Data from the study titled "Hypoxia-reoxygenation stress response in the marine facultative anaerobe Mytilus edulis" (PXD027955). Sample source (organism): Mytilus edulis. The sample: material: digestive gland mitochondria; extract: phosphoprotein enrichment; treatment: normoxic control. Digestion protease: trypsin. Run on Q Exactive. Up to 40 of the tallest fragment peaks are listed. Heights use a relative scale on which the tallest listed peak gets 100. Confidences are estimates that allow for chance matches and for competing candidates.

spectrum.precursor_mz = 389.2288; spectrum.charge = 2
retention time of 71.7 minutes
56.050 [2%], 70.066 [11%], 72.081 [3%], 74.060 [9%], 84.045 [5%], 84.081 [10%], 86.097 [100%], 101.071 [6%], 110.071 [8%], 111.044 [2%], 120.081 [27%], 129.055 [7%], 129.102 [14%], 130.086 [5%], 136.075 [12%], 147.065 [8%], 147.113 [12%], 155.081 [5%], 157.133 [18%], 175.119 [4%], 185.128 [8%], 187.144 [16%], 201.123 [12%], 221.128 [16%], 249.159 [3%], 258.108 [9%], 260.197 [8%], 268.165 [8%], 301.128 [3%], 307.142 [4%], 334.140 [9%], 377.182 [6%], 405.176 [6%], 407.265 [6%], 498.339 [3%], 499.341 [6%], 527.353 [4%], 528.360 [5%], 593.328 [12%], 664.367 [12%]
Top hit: LAADFLK
Assignment confidence: 95%
Alternatives: IAADFIK (confidence 5%)
The sequence fits with Ile and with Leu.
PTMs: none; Calculated monoisotopic mass: 776.4432 Da; Explained intensity: 60%; Bonds covered: 5 of 6; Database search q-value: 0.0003; Measured neutral mass: 776.443 Da; Stretches of unproven order: A3-D4
Assigned peaks (first sequence): 84.081 is imm K-NH3, 86.097 is imm L/I, 120.081 is imm F, 129.102 is y1-H2O, 130.086 is y1-NH3, 147.113 is y1, 157.133 is a2, 185.128 is b2, 258.108 is int(AAD), 260.197 is y2, 334.140 is int(ADF), 405.176 is int(AADF), 407.265 is y3, 593.328 is y5, 664.367 is y6